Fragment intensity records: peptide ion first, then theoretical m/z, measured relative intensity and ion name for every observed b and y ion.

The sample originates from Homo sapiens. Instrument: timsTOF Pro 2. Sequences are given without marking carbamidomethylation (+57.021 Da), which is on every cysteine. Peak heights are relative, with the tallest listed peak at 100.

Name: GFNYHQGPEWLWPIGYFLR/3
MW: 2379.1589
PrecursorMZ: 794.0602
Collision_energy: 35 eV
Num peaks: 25
288.203 11 y2
433.250 43 y7++
435.271 7 y3
482.203 10 b4
526.290 13 y8++
582.832 9 y9++
598.335 10 y4
608.762 12 b10++
619.262 8 b5
655.356 12 y5
665.304 14 b11++
747.321 10 b6
758.344 19 b12++
768.440 15 y6
804.342 9 b7
806.870 17 b13++
865.493 100 y7
949.989 11 y15++
1030.438 10 b9
1051.572 9 y8
1088.542 7 y17++
1164.656 4 y9
1216.517 10 b10
1329.601 5 b11
1515.680 6 b12

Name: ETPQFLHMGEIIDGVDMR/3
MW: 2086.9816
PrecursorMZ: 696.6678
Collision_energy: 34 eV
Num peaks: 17
421.186 52 y3
520.255 35 y4
577.276 63 y5
686.821 78 y12++
692.303 86 y6
805.387 100 y7
880.927 69 y15++
918.471 77 y8
929.453 67 y16++
957.442 29 b17++
984.461 46 b8
1041.482 39 b9
1104.535 69 y10
1170.525 37 b10
1235.576 70 y11
1372.635 29 y12
1485.719 20 y13

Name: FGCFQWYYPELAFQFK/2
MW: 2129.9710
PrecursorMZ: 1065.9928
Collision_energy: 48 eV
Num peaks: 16
294.181 65 y2
365.128 7 b3
422.240 57 y3
512.196 38 b4
569.308 33 y4
640.255 30 b5
640.345 100 y5
753.429 35 y6
826.334 33 b6
979.525 92 y8
989.397 74 b7
1142.588 59 y9
1152.461 68 b8
1305.651 78 y10
1491.731 39 y11
1619.789 5 y12

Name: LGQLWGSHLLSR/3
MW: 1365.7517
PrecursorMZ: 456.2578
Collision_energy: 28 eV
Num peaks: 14
262.151 50 y2
299.171 60 b3
356.709 65 y6++
375.235 54 y3
385.219 68 y7++
478.259 49 y8++
488.319 35 y4
534.801 66 y9++
625.378 49 y5
627.341 65 y11++
712.410 20 y6
769.432 100 y7
955.511 36 y8
1068.595 46 y9

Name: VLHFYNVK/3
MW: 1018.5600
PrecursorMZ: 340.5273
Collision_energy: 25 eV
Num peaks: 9
246.181 92 y2
350.219 80 b3
360.224 54 y3
404.211 100 y6++
497.287 52 b4
523.287 91 y4
660.350 42 b5
670.356 74 y5
807.415 50 y6

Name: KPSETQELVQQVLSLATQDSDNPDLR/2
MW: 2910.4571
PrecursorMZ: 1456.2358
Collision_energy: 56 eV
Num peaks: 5
288.203 85 y2
500.283 100 y4
913.463 61 b8
1480.801 53 b13
1544.755 19 y14

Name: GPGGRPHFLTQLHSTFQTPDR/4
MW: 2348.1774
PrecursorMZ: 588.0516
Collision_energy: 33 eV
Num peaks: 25
387.199 28 y3
403.706 62 b8++
425.226 42 b5
488.246 23 y4
522.278 59 b6
544.760 100 y9++
574.802 59 b11++
601.302 24 y10++
616.305 39 y5
631.344 45 b12++
659.337 28 b7
699.873 53 b13++
715.855 30 y12++
743.389 28 b14++
763.373 35 y6
806.406 18 b8
845.931 34 y14++
864.421 14 y7
867.447 25 b16++
919.490 12 b9
951.453 34 y8
1088.512 19 y9
1148.596 4 b11
1201.596 40 y10
1430.702 11 y12

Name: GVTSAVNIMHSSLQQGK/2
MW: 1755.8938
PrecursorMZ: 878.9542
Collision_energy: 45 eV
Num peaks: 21
258.145 77 b3
332.193 51 y3
416.214 46 b5
460.251 35 y4
515.282 50 b6
573.336 6 y5
629.325 43 b7
660.367 43 y6
742.409 19 b8
747.400 53 y7
873.450 32 b9
884.458 100 y8
1010.509 40 b10
1015.499 23 y9
1097.541 34 b11
1128.583 56 y10
1184.573 24 b12
1242.626 29 y11
1297.657 22 b13
1341.694 19 y12
1412.731 58 y13

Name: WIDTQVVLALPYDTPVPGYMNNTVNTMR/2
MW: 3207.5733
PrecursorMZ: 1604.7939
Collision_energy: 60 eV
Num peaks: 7
743.372 55 b6
842.441 61 b7
955.525 22 b8
1026.562 100 b9
1139.646 44 b10
1397.630 29 y12
1615.837 10 b14

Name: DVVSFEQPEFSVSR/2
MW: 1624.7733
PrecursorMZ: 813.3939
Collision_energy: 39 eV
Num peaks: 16
262.151 15 y2
314.171 36 b3
361.219 18 y3
401.203 16 b4
448.251 23 y4
548.271 17 b5
595.320 19 y5
677.314 21 b6
724.362 21 y6
805.373 19 b7
821.415 100 y7
949.474 17 y8
1078.516 30 y9
1225.585 12 y10
1312.617 17 y11
1411.685 11 y12

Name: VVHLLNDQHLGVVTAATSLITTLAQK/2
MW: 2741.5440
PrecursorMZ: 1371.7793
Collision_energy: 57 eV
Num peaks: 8
449.287 63 b4
459.293 100 y4
791.441 54 b7
919.500 58 b8
1056.558 61 b9
1169.643 64 b10
1217.710 9 y12
1325.732 80 b12

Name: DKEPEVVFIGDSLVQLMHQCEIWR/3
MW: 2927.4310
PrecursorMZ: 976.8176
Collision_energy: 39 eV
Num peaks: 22
373.172 44 b3
472.740 100 b8++
599.267 10 b5
698.336 45 b6
750.366 53 y11++
763.356 37 y5
797.404 30 b7
850.424 51 y13++
885.470 40 b16++
891.414 28 y6
936.448 49 y15++
944.472 46 b8
1019.519 44 b18++
1028.473 19 y7
1057.556 30 b9
1066.524 44 y17++
1116.059 35 y18++
1229.605 25 b11
1278.641 27 y21++
1284.627 41 b22++
1343.162 30 y22++
1429.721 29 b13

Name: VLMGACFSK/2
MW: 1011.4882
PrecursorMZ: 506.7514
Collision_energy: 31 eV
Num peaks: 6
381.213 47 y3
541.244 49 y4
612.281 20 y5
669.302 100 y6
800.343 56 y7
913.427 30 y8